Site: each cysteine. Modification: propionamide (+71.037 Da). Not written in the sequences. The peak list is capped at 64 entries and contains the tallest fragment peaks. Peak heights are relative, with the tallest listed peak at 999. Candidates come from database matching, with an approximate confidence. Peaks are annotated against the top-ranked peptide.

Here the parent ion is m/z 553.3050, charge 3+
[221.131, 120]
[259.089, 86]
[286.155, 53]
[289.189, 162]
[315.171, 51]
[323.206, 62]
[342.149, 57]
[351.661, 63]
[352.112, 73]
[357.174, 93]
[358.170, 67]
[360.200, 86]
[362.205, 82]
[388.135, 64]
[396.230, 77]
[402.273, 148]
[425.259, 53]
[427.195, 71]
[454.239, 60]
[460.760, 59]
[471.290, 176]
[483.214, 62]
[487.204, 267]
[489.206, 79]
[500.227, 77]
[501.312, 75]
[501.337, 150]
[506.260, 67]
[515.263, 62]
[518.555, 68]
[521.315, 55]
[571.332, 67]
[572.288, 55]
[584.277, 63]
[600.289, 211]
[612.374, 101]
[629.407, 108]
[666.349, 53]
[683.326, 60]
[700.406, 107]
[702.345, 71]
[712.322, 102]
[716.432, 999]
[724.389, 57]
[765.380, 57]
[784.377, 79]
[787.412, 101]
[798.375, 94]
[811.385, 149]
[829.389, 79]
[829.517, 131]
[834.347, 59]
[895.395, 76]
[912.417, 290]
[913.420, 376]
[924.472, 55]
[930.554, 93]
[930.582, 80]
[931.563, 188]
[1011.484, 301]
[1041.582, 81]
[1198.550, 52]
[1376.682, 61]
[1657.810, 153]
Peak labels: 289.189 y3 +AAK, 402.273 y4 +L, 501.337 y5 +V, 629.407 y6 +Q, 716.432 y7 +S, 829.517 y8 +L, 930.554 y9 +T, 487.204 b4, 600.289 b5 +I, 829.389 b7 +QT, 612.374 y6-NH3, 1041.582 y10-NH3, 811.385 b7-H2O, 924.472 b8-H2O, 1011.484 b9-H2O, 388.135 internal EEE
Match: VEEEIQTLSQVLAAK
How sure: 0.99
Lower-ranked matches: nothing close
Elemental formula: C72H124N18O26; Calculated mass: 1656.8934 Da; Precursor mass error: -0.1 ppm; Share of listed intensity explained: 42%; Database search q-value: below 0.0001; Organism: Homo sapiens

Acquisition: Species: Homo sapiens. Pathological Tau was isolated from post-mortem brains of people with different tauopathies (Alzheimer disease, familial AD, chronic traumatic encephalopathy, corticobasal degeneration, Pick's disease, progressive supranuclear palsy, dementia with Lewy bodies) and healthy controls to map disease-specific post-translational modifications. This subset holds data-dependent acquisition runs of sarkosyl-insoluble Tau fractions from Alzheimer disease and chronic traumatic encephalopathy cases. Sample details: material: cerebral cortex; clinical group: Alzheimer disease; extract: sarkosyl-insoluble fraction. The enzyme used for digestion was trypsin. Source instrument: timsTOF Pro.